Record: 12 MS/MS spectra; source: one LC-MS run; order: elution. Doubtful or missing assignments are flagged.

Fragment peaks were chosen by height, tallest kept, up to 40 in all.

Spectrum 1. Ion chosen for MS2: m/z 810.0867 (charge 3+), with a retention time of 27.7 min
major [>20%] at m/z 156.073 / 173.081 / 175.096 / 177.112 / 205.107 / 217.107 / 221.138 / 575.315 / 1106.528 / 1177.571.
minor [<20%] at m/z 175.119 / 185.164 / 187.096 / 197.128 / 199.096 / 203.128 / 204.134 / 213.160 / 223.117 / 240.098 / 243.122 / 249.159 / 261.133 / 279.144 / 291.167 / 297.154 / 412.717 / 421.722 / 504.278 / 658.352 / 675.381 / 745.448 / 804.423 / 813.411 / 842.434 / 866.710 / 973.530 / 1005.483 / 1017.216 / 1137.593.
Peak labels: 204.134 is y2 +GK, 291.167 is y3 +S, 504.278 is y5 +NV, 575.315 is y6 +A, 1005.483 is y10, 1106.528 is y11 +T, 1177.571 is y12 +A, 658.352 is b7, 973.530 is b10 +TTI, 842.434 is b9-H2O, 421.722 is b9-H2O^2+
Candidate: TTKAGAQTTIYLATSN[Deamidated]EVANVSGK at M+2, 0.90
PTMs: deamidation on N16

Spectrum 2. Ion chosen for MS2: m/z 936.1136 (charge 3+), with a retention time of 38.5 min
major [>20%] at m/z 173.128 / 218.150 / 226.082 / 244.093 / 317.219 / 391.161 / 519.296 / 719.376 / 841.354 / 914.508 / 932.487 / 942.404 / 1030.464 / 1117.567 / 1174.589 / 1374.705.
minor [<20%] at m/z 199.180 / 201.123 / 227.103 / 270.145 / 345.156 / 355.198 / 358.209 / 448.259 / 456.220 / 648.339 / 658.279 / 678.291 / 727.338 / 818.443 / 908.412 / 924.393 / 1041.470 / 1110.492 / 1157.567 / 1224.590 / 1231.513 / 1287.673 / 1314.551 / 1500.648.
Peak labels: 218.150 is y2 +AK, 317.219 is y3 +V, 448.259 is y4 +M, 519.296 is y5 +A, 648.339 is y6 +E, 719.376 is y7 +A, 818.443 is y8 +V, 932.487 is y9 +N, 1117.567 is y11 +GQ, 1174.589 is y12 +G, 1287.673 is y13 +I, 1374.705 is y14 +S, 244.093 is b2 +EN, 391.161 is b3 +F, 908.412 is b7, 1231.513 is b9 +C[Carbamidomethyl]Y, 201.123 is y2-NH3, 1157.567 is y12-NH3, 226.082 is b2-H2O, 727.338 is b6-H2O, 1314.551 is b10-H2O, 1500.648 is b12-H2O, 227.103 is internal PE, 355.198 is internal PEK, 678.291 is internal PEKYC[Carbamidomethyl], 841.354 is internal PEKYC[Carbamidomethyl]Y
Candidate: ENFPEKYC[Carbamidomethyl]YTVSIGGQNVAEAMVAK at M+1, 0.99
PTMs: carbamidomethylation on C8

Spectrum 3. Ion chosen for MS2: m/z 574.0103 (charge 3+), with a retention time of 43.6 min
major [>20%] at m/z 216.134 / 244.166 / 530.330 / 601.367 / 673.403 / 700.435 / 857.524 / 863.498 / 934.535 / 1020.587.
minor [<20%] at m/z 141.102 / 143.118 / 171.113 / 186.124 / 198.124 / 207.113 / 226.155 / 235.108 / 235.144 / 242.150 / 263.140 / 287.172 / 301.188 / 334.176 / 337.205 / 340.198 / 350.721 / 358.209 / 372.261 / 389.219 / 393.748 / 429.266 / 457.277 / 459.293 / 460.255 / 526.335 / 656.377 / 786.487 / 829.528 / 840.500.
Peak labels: 244.166 is y2 +PK, 372.261 is y3 +K, 459.293 is y4 +S, 530.330 is y5 +A, 601.367 is y6 +A, 301.188 is y6^2+, 700.435 is y7 +V, 350.721 is y7^2+, 863.498 is y8 +Y, 934.535 is y9 +A, 186.124 is b1 +[Carbamidomethyl]-K, 526.335 is b4 +VIQ, 673.403 is b5 +F, 337.205 is b5^2+, 786.487 is b6 +L, 393.748 is b6^2+, 857.524 is b7 +A, 429.266 is b7^2+, 1020.587 is b8 +Y, 226.155 is y2-H2O, 656.377 is b5-NH3, 840.500 is b7-NH3, 829.528 is a7, 143.118 is internal VA-CO, 171.113 is internal VA, 198.124 is internal SK-H2O, 207.113 is internal AY-CO, 216.134 is internal SK, 235.108 is internal AY, 235.144 is internal YV-CO, 242.150 is internal IQ, 263.140 is internal YV, 287.172 is internal ASK, 334.176 is internal AYV, 358.209 is internal AASK, 389.219 is internal IQF, 460.255 is internal QFLA
Candidate: [Carbamidomethyl]-KVIQFLAYVAASKPK, 0.60 / K[Carbamidomethyl]VIQFLAYVAASKPK, 0.30
The site of the modification is ambiguous.

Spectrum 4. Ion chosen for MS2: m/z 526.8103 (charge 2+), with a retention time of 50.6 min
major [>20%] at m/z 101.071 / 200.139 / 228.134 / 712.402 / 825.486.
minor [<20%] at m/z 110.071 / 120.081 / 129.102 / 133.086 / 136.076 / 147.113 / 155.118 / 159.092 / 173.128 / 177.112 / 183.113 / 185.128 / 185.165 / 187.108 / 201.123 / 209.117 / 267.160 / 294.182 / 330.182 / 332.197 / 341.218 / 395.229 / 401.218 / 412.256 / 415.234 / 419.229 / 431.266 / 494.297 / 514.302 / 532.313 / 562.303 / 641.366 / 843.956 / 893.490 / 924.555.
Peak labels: 147.113 is y1 +K, 294.182 is y2 +F, 395.229 is y3 +T, 494.297 is y4 +V, 641.366 is y5 +F, 712.402 is y6 +A, 825.486 is y7 +L, 924.555 is y8 +V, 228.134 is b2 +[Carbamidomethyl]-AV, 341.218 is b3 +L, 412.256 is b4 +A, 129.102 is y1-H2O, 101.071 is a1, 200.139 is a2, 173.128 is internal VT-CO, 183.113 is internal VT-H2O, 185.128 is internal LA, 201.123 is internal VT, 332.197 is internal LAF, 419.229 is internal AFVT, 431.266 is internal VLAF, 120.081 is F immonium
Candidate: [Carbamidomethyl]-AVLAFVTFK, 0.85 / something unlisted, 0.15
PTMs: carbamidomethylation on the N-terminus
Precursor error: -0.5 ppm

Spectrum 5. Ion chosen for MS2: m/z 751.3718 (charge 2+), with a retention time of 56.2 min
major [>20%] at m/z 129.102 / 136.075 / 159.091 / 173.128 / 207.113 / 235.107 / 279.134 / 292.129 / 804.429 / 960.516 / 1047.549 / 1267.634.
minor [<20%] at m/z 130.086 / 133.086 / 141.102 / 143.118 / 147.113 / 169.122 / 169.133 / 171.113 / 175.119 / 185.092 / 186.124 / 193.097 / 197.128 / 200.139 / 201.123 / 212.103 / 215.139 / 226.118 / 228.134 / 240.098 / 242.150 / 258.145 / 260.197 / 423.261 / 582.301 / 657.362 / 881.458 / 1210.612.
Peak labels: 147.113 is y1 +K, 260.197 is y2 +I, 423.261 is y3 +Y, 657.362 is y5 +SF, 804.429 is y6 +F, 960.516 is y8 +GV, 1047.549 is y9 +S, 1210.612 is y10 +Y, 1267.634 is y11 +G, 235.107 is b2 +AY, 292.129 is b3 +G, 129.102 is y1-H2O, 130.086 is y1-NH3, 207.113 is a2, 136.075 is Y immonium
Candidate: AYGYSGVFSFYIK, 0.99
PTMs: none
Precursor error: +0.1 ppm
Termini: one end was not made by the enzyme

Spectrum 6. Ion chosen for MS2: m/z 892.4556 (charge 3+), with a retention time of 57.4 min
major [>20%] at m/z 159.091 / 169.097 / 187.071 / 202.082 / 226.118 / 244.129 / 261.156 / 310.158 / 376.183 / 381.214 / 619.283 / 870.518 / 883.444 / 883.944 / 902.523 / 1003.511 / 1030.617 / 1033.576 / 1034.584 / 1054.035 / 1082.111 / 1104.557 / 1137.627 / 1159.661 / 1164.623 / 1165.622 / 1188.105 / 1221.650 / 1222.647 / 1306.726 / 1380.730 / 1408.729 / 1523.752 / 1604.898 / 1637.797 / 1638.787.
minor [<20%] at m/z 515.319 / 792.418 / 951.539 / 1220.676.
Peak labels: 381.214 is y3 +YAK, 1188.105 is y21^2+, 187.071 is b2 +GE
Candidate: GELPATTSTSVDVMDKLC[Carbamidomethyl]KFIYAK at M+1, 0.50 / something unlisted, 0.50

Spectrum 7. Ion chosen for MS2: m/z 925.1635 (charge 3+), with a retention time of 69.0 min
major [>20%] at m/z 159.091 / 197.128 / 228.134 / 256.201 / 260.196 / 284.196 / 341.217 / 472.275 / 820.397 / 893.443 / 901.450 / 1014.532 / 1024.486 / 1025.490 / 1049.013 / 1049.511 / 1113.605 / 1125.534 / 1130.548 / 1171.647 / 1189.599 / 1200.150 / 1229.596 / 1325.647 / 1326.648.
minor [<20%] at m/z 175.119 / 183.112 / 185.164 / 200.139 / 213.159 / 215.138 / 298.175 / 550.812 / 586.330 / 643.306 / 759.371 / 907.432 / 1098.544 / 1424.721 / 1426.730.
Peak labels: 260.196 is y2 +LK, 472.275 is y4 +PD, 284.196 is b2 +[Carbamidomethyl]-LL, 1200.150 is b21^2+, 1014.532 is b18-H2O^2+, 256.201 is a2, 341.217 is internal ALGV
Candidate: [Carbamidomethyl]-LLLTEQALGVLSNMKVYDQQPDLK, 0.35 / something unlisted, 0.65

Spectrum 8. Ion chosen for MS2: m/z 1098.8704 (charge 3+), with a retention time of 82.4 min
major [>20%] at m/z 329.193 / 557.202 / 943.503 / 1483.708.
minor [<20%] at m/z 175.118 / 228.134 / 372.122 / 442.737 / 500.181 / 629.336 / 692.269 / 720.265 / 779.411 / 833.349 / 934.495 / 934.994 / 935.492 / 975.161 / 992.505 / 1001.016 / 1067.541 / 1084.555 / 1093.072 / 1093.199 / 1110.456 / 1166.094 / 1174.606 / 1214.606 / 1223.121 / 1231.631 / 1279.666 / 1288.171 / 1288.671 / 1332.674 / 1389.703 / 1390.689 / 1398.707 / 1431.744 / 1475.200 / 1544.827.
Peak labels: 175.118 is y1 +R, 329.193 is y3 +GP, 442.737 is y8^2+, 1332.674 is y11 +RYE, 1431.744 is y12 +V, 943.503 is y17^2+, 1001.016 is y18^2+ +D, 1093.072 is y20^2+ +AI, 1174.606 is y21^2+ +Y, 1231.631 is y22^2+ +N, 1288.171 is y23^2+ +I, 975.161 is y26^3+ +QGY, 372.122 is b3 +C[Pyro-carbamidomethyl]EV, 500.181 is b4 +Q, 557.202 is b5 +G, 720.265 is b6 +Y, 833.349 is b7 +I, 1110.456 is b9 +NY, 1483.708 is b26^2+, 934.495 is y17-H2O^2+, 934.994 is y17-NH3^2+, 992.505 is y18-NH3^2+, 1084.555 is y20-NH3^2+, 1166.094 is y21-NH3^2+, 1223.121 is y22-NH3^2+, 1279.666 is y23-NH3^2+, 1389.703 is y25-NH3^2+, 1475.200 is b26-NH3^2+, 692.269 is a6, 1093.199 is prec-NH3^3+, 228.134 is internal VQ, 935.492 is y17-NH3^2+ 13C, 1288.671 is y23^2+ 13C
Candidate: C[Pyro-carbamidomethyl]EVQGYINYAIDNVLAGVRYERVQGDGPR, 0.70 / something unlisted, 0.30

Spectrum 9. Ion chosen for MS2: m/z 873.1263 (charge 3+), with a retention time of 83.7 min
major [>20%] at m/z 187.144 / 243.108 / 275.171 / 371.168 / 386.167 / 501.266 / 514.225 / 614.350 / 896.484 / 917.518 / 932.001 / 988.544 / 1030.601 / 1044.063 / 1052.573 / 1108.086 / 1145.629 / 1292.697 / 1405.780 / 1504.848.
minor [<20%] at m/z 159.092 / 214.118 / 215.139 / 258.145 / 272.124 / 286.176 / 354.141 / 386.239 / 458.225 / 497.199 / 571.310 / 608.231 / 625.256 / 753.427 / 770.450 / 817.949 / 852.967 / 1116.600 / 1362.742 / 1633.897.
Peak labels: 275.171 is y2 +QK, 501.266 is y4 +PE, 614.350 is y5 +L, 770.450 is y6 +R, 917.518 is y7 +F, 1030.601 is y8 +I, 1145.629 is y9 +D, 1292.697 is y10 +F, 1405.780 is y11 +I, 1504.848 is y12 +V, 1633.897 is y13 +E, 852.967 is y14^2+ +A, 896.484 is y15^2+ +S, 932.001 is y16^2+ +A, 988.544 is y17^2+ +I, 1052.573 is y18^2+ +Q, 1116.600 is y19^2+ +Q, 272.124 is b3 +GDV, 386.167 is b4 +N, 514.225 is b5 +Q, 258.145 is y2-NH3, 753.427 is y6-NH3, 1044.063 is y18-NH3^2+, 1108.086 is y19-NH3^2+, 497.199 is b5-NH3, 625.256 is b6-NH3, 214.118 is internal VN, 243.108 is internal NQ, 371.168 is internal NQQ
Candidate: GDVNQQIASAEVIFDIFRLPEQK, 0.99
PTMs: none
Precursor error: +0.9 ppm
Termini: one end was not made by the enzyme

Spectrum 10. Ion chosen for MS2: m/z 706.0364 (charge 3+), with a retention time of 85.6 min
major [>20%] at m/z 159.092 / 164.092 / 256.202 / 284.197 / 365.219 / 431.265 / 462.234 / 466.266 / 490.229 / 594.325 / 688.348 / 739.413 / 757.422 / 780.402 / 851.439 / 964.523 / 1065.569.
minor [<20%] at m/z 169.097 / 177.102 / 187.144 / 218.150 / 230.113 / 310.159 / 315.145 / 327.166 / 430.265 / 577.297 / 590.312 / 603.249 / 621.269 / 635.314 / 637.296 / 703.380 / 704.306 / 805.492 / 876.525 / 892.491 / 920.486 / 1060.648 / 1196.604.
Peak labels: 218.150 is y2 +AK, 365.219 is y3 +F, 466.266 is y4 +T, 594.325 is y5 +Q, 780.402 is y6 +W, 851.439 is y7 +A, 964.523 is y8 +L, 1065.569 is y9 +T, 1196.604 is y10 +M, 284.197 is b2 +[Carbamidomethyl]-IL, 431.265 is b3 +F, 757.422 is b7, 920.486 is b8 +Y, 577.297 is y5-NH3, 739.413 is b7-H2O, 256.202 is a2, 892.491 is a8, 169.097 is internal PA, 230.113 is internal QT, 315.145 is internal WQ, 327.166 is internal PATG, 490.229 is internal PATGY, 621.269 is internal PATGYM, 159.092 is W immonium
Candidate: [Carbamidomethyl]-ILFPATGYMTLAWQTFAK, 0.75 / something unlisted, 0.25

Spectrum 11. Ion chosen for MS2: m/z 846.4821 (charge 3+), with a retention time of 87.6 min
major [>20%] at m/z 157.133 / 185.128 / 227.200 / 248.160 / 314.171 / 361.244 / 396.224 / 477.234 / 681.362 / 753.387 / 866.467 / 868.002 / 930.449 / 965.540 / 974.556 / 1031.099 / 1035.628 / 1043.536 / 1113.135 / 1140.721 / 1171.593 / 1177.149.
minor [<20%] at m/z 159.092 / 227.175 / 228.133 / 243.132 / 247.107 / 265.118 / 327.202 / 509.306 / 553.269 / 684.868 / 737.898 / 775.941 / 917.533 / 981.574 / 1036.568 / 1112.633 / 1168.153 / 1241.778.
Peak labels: 248.160 is y2 +TK, 361.244 is y3 +I, 1140.721 is y10, 1241.778 is y11 +T, 775.941 is y13^2+ +DH[Carbamidomethyl], 868.002 is y15^2+ +AI, 917.533 is y16^2+ +V, 974.556 is y17^2+ +N, 1031.099 is y18^2+ +I, 1112.633 is y19^2+ +Y, 1177.149 is y20^2+ +E, 185.128 is b2 +AL, 314.171 is b3 +E, 477.234 is b4 +Y, 1168.153 is y20-H2O^2+, 157.133 is a2, 227.175 is internal LI, 228.133 is internal IN, 243.132 is internal LE, 327.202 is internal INV, 1113.135 is y19^2+ 13C
Candidate: ALEYINVAIDH[Carbamidomethyl]TPTLIELLITK, 0.65 / ALEYINVAID[Carbamidomethyl]HTPTLIELLITK, 0.05 / something unlisted, 0.30
The site of the modification is ambiguous.

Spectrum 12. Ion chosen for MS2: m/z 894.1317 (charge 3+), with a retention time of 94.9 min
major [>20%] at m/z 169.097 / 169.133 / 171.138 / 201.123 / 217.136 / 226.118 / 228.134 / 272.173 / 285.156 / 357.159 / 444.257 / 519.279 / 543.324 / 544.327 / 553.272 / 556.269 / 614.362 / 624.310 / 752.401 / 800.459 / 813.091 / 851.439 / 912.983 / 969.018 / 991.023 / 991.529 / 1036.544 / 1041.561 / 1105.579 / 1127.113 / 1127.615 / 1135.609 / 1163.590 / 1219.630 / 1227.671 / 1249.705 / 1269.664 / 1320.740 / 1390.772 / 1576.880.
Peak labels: 553.272 is y4, 624.310 is y5 +A, 851.439 is y7 +NL, 1036.544 is y8 +K[Carbamidomethyl], 1135.609 is y9 +V, 1390.772 is y12 +AAL, 1576.880 is y14 +SV, 991.023 is y17^2+ +C[Carbamidomethyl]ML, 217.136 is a2, 226.118 is internal PAG, 357.159 is internal MPAG, 991.529 is y17^2+ 13C
Candidate: LMPAGMVC[Carbamidomethyl]MLSVAALVK[Carbamidomethyl]NLATYNR, 0.40 / something unlisted, 0.60

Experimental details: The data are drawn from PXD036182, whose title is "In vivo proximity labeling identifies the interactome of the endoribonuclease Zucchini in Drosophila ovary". This sample is of Drosophila melanogaster origin. The sample: material: ovary; genotype: transgenic Zucchini-TurboID; treatment: bait: Zucchini-TurboID; extract: streptavidin-enriched biotinylated peptides. Protein digestion was performed with trypsin. Recorded with HCD fragmentation (instrument: Orbitrap Eclipse).